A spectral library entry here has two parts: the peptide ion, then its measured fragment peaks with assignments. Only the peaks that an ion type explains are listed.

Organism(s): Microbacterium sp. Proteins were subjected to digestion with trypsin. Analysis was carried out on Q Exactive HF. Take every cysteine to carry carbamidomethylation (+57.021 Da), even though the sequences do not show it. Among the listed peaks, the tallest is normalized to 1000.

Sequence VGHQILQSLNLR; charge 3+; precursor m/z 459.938
- 730.421/418 <y6>
- 712.405/74 <y6-H2O>
- 648.381/74 <b6>
- 602.362/1000 <y5>
- 584.356/60 <y5-H2O>
- 535.302/510 <b5>
- 515.328/285 <y4>
- 507.302/85 <a5>
- 436.232/86 <internal GHQI>
- 422.214/572 <b4>
- 402.245/544 <y3>
- 385.221/100 <y3-NH3>
- 323.146/236 <internal GHQ>
- 294.156/328 <b3>
- 288.203/229 <y2>
- 271.176/73 <y2-NH3>
- 266.125/221 <internal HQ>
- 242.151/69 <internal QI>
- 228.134/101 <internal LN>
- 201.123/77 <internal SL>
- 200.140/232 <internal LN-CO>
- 195.087/101 <internal GH>
- 175.119/866 <y1>
- 173.129/335 <internal SL-CO>
- 158.093/181 <y1-NH3>
- 129.102/113 <a2>
- 110.072/570 <imm H>
- 101.072/708 <imm Q>
Chance of being right: 99%

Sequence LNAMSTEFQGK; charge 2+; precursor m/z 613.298
- 998.452/290 <y9>
- 927.420/274 <y8>
- 796.385/434 <y7>
- 709.349/62 <y6>
- 479.264/117 <y4>
- 332.191/84 <y3>
- 317.128/58 <internal NAM>
- 299.171/356 <b3>
- 228.134/695 <b2>
- 211.109/208 <b2-NH3>
- 204.134/101 <y2>
- 200.139/90 <a2>
- 186.088/72 <internal NA>
- 158.092/72 <internal NA-CO>
- 129.103/205 <y1-H2O>
- 101.072/80 <imm Q>
- 86.097/1000 <imm L/I>
Chance of being right: 99%

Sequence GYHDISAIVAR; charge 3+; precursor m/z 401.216
- 744.333/33 <b7>
- 726.323/39 <b7-H2O>
- 655.289/38 <b6-H2O>
- 586.265/37 <b5>
- 558.266/31 <a5>
- 529.344/76 <y5>
- 473.178/117 <b4>
- 458.308/174 <y4>
- 366.176/14 <internal HDI>
- 358.151/44 <b3>
- 345.225/578 <y3>
- 340.141/17 <b3-H2O>
- 328.199/32 <y3-NH3>
- 301.130/13 <internal YH>
- 253.093/120 <internal HD>
- 246.156/265 <y2>
- 229.130/106 <y2-NH3>
- 213.161/15 <internal IV>
- 193.097/19 <a2>
- 185.164/64 <internal IV-CO>
- 185.129/13 <internal AI>
- 175.119/350 <y1>
- 171.113/35 <internal VA>
- 159.077/11 <internal SA>
- 158.092/79 <y1-NH3>
- 157.134/56 <internal AI-CO>
- 143.118/19 <internal VA-CO>
- 141.066/11 <internal SA-H2O>
- 136.076/27 <imm Y>
- 131.083/13 <internal SA-CO>
- 112.088/20 <imm R-NH3>
- 110.072/156 <imm H>
- 86.097/1000 <imm L/I>
Chance of being right: 99%